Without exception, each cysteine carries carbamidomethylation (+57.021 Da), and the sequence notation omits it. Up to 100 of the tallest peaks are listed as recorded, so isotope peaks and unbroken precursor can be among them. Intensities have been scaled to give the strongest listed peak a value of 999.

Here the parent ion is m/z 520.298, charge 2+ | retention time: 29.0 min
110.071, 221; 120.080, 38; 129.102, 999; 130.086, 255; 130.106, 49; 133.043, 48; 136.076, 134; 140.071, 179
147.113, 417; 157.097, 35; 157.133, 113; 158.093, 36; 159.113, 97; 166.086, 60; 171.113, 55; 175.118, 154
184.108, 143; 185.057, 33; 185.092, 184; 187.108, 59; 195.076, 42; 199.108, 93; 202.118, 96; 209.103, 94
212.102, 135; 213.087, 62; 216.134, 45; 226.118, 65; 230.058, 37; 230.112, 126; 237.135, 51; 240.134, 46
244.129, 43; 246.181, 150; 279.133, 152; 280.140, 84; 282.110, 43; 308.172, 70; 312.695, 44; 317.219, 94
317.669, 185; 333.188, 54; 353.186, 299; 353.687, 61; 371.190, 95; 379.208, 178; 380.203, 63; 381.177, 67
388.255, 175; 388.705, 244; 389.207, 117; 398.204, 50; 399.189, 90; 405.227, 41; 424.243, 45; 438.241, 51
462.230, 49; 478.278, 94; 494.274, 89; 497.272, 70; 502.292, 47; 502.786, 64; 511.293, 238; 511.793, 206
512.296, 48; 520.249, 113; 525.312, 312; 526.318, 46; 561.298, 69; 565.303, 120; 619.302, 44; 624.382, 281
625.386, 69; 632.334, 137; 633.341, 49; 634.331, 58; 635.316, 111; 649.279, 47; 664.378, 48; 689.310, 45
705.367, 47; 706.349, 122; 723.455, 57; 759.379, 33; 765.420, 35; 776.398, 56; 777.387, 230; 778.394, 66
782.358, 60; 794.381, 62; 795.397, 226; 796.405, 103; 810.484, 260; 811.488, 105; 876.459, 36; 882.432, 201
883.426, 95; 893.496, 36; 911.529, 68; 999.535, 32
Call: QTSVVHAAVK
Certainty: very strong
Modified residues: none
Elemental formula: C45H78N14O14
Backbone bonds with an ion: 9 of 9
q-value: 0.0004
Protein: Sulfur oxidation protein (SoxY) (soxY, Q1LHT1)
Position in protein: 121-130
Precursor neutral mass: 1038.581 Da
Peaks accounted for: 129.10 is y(1)-18 | 147.11 is y(1) | 525.31 is y(5) | 353.19 is b(7)-18^2 | 624.38 is y(6) | 810.48 is y(8) | 130.09 is y(1)-17 | 388.71 is b(8)-18^2 | 511.29 is parent-18^2 | 777.39 is b(8)-17 | 110.07 is immonium H | 511.79 is parent-18^2+i | 317.67 is b(6)-18^2 | 379.21 is internal-VHAA | 388.26 is y(4) | 246.18 is y(2) | 212.10 is b(2)-18 | 230.11 is b(2) | 706.35 is b(7)-17 | 389.21 is b(8)-18^2+i | 635.32 is b(6)-17 | 811.49 is y(8)+i | 159.11 is internal-SV-28 | 202.12 is a(2) | 317.22 is y(3) | 209.10 is internal-HA | 399.19 is b(4)-17 | 280.14 is internal-HAA | 497.27 is b(5)-18 | 308.17 is internal-VHA | 625.39 is y(6)+i | 911.53 is y(9) | 778.39 is b(8)-17+i | 213.09 is b(2)-17 | 353.69 is b(7)-18^2+i | 187.11 is internal-SV | 634.33 is b(6)-18 | 723.46 is y(7) | 776.40 is b(8)-18 | 171.11 is internal-AV | 237.14 is internal-VH | 438.24 is b(9)-18^2 | 398.20 is b(4)-18 | 130.11 is y(1)-18+i | 512.30 is parent-18^2+2i | 705.37 is b(7)-18 | 526.32 is y(5)+i | 312.70 is y(6)^2 | 876.46 is b(9)-17

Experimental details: Species sampled: Cupriavidus metallidurans CH34. Sample conditions: medium: Tris-buffered mineral salt medium with sodium gluconate. The sample was digested using trypsin. The spectra come from Orbitrap Exploris 480, and fragmentation was by HCD.